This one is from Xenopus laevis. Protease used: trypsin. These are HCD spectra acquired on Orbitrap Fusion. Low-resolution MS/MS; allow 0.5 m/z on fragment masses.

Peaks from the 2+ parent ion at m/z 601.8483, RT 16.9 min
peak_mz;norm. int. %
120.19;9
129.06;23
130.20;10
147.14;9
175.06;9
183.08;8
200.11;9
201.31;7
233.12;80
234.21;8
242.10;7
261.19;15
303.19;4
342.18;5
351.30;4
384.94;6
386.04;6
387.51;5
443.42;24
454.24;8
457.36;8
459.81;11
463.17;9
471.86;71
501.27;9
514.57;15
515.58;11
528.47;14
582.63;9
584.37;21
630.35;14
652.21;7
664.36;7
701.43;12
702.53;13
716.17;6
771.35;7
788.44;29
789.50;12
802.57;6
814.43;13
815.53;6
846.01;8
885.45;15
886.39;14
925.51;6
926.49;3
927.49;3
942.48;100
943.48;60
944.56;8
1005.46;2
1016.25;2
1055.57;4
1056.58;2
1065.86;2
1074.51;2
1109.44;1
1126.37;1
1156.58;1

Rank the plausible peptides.
#1 FIGPSAEVVRK - high, 99%

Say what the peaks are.
147.14: y1; 303.19: y2; 501.27: y4; 630.35: y5; 701.43: y6; 351.30: y6(2+); 788.44: y7; 885.45: y8; 443.42: y8(2+); 942.48: y9; 471.86: y9(2+); 1055.57: y10; 528.47: y10(2+); 261.19: b2; 1056.58: b10; 129.06: y1-18; 342.18: y6-18(2+); 771.35: y7-17; 925.51: y9-17; 233.12: a2; 789.50: y7 M+1; 926.49: y9-17 M+1; 943.48: y9 M+1

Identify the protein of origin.
Pyruvate carboxylase (pc.L, A0A974D4L2), residues 138 to 148.

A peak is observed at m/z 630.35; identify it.
For m/z 630.35, the assignment is y5: the last 5 residues (EVVRK), charge 1+.